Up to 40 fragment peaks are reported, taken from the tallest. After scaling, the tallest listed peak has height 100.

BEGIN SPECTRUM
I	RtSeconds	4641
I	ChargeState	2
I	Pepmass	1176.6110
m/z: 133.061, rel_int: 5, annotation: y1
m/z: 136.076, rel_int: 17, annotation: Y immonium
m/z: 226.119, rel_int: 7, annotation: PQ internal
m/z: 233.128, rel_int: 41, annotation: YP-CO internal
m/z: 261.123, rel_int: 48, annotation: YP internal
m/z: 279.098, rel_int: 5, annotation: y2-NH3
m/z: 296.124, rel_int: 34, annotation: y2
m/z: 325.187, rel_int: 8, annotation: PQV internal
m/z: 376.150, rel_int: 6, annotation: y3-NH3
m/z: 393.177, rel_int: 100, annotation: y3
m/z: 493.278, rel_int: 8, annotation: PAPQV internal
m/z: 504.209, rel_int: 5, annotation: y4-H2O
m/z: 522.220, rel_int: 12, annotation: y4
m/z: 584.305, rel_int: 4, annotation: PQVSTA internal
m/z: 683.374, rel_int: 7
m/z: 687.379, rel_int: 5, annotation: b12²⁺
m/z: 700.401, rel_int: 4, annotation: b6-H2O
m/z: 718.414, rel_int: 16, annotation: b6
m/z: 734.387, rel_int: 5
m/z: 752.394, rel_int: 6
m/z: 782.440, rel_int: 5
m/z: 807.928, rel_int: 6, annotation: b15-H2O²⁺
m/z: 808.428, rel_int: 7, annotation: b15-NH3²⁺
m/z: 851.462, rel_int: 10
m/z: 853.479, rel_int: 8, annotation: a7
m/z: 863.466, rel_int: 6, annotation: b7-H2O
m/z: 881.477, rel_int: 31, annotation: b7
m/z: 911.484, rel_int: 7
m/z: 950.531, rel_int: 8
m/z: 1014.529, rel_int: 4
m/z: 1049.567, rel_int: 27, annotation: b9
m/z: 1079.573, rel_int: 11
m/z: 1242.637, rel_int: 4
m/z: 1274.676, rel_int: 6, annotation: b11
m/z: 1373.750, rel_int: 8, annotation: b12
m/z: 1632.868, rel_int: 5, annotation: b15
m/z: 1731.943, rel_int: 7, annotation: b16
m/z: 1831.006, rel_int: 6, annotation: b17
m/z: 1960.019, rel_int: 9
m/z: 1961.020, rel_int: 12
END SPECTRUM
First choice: KLEFSIYPAPQVSTAVVEPYN
Match probability: 0.99
Chemical formula: C110H166N24O33; Explained intensity: 83%; Neutral mass: 2351.207 Da

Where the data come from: The study's record names Escherichia coli and Homo sapiens. Recorded for this sample: strain: A549; material: cells. No digest: the peptides were measured without adding a protease. Fragmentation by HCD; spectra measured on Orbitrap Exploris 480.